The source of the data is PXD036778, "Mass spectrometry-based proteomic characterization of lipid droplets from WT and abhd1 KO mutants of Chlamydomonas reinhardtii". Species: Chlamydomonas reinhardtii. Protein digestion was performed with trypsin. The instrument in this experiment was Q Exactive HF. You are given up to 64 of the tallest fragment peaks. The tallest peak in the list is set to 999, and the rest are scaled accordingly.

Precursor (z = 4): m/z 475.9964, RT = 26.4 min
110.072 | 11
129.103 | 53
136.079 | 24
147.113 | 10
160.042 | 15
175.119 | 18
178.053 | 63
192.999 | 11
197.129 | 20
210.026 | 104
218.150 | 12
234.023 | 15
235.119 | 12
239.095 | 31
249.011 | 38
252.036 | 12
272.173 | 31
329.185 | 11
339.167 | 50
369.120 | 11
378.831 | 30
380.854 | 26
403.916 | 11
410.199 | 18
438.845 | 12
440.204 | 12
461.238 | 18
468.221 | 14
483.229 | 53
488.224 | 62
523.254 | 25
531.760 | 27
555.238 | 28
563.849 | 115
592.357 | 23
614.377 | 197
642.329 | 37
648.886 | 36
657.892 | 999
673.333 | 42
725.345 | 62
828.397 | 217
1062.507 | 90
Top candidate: QIDAKPSVPHGEGGQQPR
ID confidence: 90%
Formula: C80H129N27O27 | Precursor error: +0.7 ppm | Explained intensity: 22% | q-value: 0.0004 | From protein: RRM domain-containing protein (CHLRE_12g560300v5, A0A2K3D5I3) | Residues: 83-100 | Organism: Chlamydomonas reinhardtii | Residues the ladder does not order: Q1-K5, P6-V8, G11-E12, G13-Q16
Interpreted peaks: 175.119: y1, 272.173: y2, 642.329: y6, 828.397: y8, 483.229: y9++, 1062.507: y10, 531.760: y10++, 673.333: y13++, 339.167: b3-H2O, 410.199: b4-H2O, 329.185: a3, 110.072: H immonium